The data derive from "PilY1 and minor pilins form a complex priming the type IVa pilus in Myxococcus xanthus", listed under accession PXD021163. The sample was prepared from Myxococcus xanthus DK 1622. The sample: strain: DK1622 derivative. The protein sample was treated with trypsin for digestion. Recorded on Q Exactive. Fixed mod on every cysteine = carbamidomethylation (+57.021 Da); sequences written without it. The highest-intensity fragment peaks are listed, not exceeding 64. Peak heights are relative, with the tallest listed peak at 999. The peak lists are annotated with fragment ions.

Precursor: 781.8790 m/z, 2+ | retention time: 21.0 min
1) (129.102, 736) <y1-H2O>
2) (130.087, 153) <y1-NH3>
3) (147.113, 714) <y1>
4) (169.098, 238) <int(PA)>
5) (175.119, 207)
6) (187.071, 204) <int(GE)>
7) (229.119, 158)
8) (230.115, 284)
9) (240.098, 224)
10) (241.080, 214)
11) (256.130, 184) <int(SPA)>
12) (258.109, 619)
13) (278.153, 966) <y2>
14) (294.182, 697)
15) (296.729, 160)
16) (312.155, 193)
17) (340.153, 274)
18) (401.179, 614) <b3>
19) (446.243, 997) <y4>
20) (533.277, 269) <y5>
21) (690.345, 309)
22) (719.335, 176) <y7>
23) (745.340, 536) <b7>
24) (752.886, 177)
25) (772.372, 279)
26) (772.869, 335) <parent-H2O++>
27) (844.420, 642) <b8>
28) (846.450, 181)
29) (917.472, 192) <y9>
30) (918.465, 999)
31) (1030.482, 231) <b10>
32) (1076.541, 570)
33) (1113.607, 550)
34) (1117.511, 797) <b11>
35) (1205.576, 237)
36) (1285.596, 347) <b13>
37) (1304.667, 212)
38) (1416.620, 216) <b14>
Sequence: REDSGTVVGESPAMK (very high)
Error: +1.8 ppm
Share of listed intensity explained: 57%
Protein's organism: Myxococcus xanthus
Measured neutral mass: 1561.743 Da